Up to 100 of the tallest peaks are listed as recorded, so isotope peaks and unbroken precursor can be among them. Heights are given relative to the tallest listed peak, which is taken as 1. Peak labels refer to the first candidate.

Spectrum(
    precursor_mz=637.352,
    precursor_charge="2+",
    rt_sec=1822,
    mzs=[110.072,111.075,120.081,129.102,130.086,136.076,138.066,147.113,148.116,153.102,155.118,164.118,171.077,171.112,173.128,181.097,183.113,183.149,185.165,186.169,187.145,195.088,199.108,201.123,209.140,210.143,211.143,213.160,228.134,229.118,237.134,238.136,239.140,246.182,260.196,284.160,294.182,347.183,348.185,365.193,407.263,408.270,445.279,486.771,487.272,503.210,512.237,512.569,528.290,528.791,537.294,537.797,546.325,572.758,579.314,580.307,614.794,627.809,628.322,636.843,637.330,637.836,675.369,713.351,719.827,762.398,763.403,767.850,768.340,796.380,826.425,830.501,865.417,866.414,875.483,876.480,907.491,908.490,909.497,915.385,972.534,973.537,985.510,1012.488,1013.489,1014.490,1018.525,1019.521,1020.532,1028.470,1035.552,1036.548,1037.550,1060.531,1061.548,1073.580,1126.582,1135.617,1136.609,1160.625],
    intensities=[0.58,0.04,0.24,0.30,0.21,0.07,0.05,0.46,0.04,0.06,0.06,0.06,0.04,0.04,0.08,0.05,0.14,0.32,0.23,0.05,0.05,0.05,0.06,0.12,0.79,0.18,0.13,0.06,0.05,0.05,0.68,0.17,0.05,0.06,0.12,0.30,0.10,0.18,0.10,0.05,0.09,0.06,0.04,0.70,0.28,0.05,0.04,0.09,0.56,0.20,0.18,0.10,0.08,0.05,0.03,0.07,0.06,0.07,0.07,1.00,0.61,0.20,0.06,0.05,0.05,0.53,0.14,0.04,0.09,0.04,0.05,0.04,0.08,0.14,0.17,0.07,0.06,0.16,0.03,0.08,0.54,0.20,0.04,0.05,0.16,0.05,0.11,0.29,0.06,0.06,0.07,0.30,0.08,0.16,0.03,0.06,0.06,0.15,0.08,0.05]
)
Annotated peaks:
- y1 +K, 147.113
- y2 +I, 260.196
- y4 +NA, 445.279
- y5 +T, 546.325
- y6 +E, 675.369
- y7 +S, 762.398
- y8 +I, 875.483
- y9 +P, 972.534
- y9(2+), 486.771
- y10 +T, 1073.580
- y10(2+), 537.294
- y11 +S, 1160.625
- b2 +LS, 201.123
- y1-H2O, 129.102
- y1-NH3, 130.086
- y10-H2O(2+), 528.290
- b2-H2O, 183.113
- b3-H2O, 284.160
- a2, 173.128
- y1+i, 148.116
- y9(2+)+i, 487.272
- y10-H2O(2+)+i, 528.791
- y10(2+)+i, 537.797
- y7+i, 763.403
- y8+i, 876.480
- y9+i, 973.537
Sequence: LSTPISETNAIK (prob. 99%)
Explained intensity: 37% | Backbone bonds with an ion: 10 of 11 | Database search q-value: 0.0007 | Precursor neutral mass: 1272.689 Da | Order not shown by the fragments: N9-A10
Probable co-eluting peptide: HVQGGTLGDFIK [z=2] - b2 237.134, b3 365.193, y3 407.263, y5 579.314, b9 865.417, y9 907.491, b10 1012.488, y10 1035.552

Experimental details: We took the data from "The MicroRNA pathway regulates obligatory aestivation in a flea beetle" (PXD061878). Sampled organism(s): Psylliodes chrysocephalus. Sample details: material: whole body, adult females (pool of 4). The protease used was trypsin. The instrument was Q Exactive, and the fragmentation method was HCD.